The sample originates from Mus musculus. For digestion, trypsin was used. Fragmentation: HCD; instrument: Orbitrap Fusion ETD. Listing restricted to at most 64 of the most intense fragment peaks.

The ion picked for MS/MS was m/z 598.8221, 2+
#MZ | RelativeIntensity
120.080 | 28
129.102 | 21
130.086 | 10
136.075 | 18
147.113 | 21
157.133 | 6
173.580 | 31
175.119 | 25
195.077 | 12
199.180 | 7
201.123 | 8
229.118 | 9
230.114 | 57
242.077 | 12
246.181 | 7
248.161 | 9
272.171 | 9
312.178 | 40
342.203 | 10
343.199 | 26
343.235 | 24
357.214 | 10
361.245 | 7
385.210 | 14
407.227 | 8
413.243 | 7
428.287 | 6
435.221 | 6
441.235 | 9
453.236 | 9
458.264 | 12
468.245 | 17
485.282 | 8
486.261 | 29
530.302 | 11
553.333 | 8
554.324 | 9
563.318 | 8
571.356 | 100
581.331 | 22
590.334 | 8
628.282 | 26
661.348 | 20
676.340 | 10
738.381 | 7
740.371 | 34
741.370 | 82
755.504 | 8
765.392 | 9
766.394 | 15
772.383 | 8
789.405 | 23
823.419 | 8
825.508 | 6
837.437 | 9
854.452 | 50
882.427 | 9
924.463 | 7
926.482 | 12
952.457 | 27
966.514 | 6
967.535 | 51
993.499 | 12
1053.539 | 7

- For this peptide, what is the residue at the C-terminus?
  Arginine, written R.

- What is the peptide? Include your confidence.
  #1 TQLLLNSDHR	0.99

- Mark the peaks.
  175.119: y1
230.114: b2
312.178: y2
343.199: b3
628.282: y5
741.370: y6
854.452: y7
967.535: y8

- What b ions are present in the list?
  b2 and b3.

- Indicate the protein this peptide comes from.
  Protein odr-4 homolog (Odr4, Q4PJX1), residues 257 to 266.

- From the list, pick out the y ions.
  y1, y2, y5, y6, y7 and y8.